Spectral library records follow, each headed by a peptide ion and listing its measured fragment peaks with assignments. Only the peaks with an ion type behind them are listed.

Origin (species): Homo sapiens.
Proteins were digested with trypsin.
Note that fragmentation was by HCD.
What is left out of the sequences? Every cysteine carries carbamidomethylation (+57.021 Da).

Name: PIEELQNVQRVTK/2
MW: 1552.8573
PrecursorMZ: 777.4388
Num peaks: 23
129.103 35 y1-H2O
147.113 40 y1
183.150 100 a2
211.145 55 b2
248.162 36 y2
340.188 45 b3
469.231 50 b4
503.333 23 y4
582.317 25 b5
604.328 47 b10²⁺
631.391 23 y5
653.865 20 b11²⁺
672.370 40 y11²⁺
704.382 21 b12²⁺
728.914 20 y12²⁺
730.463 18 y6
768.931 59 parent-NH3²⁺
844.499 43 y7
972.562 52 y8
1085.648 24 y9
1214.692 30 y10
1306.707 17 b11
1343.735 47 y11
Conf.: high, 99%